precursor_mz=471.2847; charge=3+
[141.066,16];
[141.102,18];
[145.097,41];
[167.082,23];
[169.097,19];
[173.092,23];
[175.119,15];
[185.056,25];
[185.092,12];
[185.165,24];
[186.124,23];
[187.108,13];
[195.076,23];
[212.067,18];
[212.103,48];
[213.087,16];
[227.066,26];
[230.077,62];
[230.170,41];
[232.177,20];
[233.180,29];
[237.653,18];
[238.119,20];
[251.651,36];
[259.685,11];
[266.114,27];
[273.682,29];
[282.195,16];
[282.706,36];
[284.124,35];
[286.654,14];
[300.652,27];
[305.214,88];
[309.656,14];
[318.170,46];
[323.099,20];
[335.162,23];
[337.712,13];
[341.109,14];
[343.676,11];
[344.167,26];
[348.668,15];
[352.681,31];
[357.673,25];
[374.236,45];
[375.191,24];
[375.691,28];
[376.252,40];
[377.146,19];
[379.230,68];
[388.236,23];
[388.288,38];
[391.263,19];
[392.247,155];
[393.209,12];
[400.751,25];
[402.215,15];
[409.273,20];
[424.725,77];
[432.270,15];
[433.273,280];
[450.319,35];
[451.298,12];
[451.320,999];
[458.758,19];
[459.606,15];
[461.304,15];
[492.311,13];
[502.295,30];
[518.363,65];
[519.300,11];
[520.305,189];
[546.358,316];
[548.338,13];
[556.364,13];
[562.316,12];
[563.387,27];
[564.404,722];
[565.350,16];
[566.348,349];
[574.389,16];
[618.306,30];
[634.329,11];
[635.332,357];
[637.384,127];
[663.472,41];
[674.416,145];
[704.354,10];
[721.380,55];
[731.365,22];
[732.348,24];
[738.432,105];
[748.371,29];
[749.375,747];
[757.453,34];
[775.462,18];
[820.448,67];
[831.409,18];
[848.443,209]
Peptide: [TMTpro]-SQDNVIK[TMTpro]
Match probability: 95%
Chemical formula: C49[13C]14H108N12[15N]4O19 | Calculated mass: 1410.8328 Da | Precursor error: -0.4 ppm | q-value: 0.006 | Organism: Mus musculus | Measured neutral mass: 1410.832 Da | Stretches of unproven order: none
Fragment ions:
mz,ion
230.08,int(DN)
282.71,y2++
305.21,cleaved tag
392.25,b1
451.32,y1
492.31,a2
502.30,b2-H2O
520.31,b2
564.40,y2
618.31,b3-NH3
635.33,b3
663.47,y3
721.38,a4
731.37,b4-H2O
732.35,b4-NH3
749.38,b4
820.45,a5
831.41,b5-NH3
848.44,b5

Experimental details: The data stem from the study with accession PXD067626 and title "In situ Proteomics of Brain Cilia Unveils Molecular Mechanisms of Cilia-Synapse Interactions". The sample analysed here came from Mus musculus. Sample conditions: extract: streptavidin-enriched biotinylated proteins; fraction: fraction 5. The peptides come from proteins digested with trypsin. The fragmentation method was HCD.